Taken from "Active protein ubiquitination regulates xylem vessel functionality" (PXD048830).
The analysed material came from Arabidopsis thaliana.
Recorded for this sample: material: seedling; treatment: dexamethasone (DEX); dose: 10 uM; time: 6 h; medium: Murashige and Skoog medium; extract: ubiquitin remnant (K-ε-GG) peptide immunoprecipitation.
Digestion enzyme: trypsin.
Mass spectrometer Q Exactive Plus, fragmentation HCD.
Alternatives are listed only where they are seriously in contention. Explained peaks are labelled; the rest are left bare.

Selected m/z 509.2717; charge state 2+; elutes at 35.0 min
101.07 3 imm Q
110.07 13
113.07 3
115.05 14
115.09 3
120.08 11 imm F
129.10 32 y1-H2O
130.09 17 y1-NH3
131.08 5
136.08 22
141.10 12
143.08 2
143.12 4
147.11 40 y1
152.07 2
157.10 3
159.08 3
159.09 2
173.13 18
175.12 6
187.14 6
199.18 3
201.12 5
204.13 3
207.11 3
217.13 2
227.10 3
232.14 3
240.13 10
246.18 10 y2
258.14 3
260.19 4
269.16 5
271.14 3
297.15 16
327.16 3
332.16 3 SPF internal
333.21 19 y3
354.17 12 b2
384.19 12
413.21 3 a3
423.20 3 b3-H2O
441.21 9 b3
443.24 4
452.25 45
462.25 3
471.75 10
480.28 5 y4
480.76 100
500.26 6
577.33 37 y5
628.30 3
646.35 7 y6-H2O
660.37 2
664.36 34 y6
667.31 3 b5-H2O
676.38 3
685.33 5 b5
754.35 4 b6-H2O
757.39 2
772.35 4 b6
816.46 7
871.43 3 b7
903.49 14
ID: [Gln->pyro-Glu]-QK[GG]SPFSVK - very high
Modifications: cyclisation to pyroglutamate on the N-terminus and a diglycine remnant of ubiquitin on K2; Molecular formula: C46H72N12O14; Theoretical neutral mass: 1016.5291 Da; Explained intensity: 40%; Backbone bonds with an ion: 6 of 7; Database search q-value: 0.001; Precursor neutral mass: 1016.529 Da